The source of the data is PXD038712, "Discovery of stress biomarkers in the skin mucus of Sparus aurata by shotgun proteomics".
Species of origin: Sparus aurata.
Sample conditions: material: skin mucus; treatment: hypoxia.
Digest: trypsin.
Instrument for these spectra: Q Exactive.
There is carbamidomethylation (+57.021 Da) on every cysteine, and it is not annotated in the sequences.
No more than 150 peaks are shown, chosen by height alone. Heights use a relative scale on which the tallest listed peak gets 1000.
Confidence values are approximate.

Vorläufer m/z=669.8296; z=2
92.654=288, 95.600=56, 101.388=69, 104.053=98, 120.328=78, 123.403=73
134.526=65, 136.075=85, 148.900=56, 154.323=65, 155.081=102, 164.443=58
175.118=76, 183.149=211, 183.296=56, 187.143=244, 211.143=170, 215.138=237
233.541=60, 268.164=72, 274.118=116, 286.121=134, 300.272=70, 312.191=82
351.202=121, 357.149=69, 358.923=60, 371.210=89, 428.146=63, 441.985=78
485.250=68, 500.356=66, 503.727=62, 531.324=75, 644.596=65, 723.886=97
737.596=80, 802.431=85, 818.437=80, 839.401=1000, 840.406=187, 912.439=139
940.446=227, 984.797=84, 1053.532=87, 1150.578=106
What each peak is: 104.053: Imm-M, 136.075: Imm-Y, 175.118: y1, 268.164: internal GPL, 286.121: b3, 312.191: internal PLT, 485.250: y3, 839.401: y6, 840.406: y6 M+1, 940.446: y7, 1053.532: y8, 1150.578: y9
First choice: MGPLTPQEFYR
Certainty: 99%
Modifications: none | Precursor mass error: +0.6 ppm | Share of listed intensity explained: 40% | Bonds covered: 6 of 10 | Source protein: Bleomycin hydrolase (BLMH, A0A671WIL6) | Residues: 252-262 | Taxon: Sparus aurata | Residues whose order the peaks leave open: M1-G2, P6-E8, F9-Y10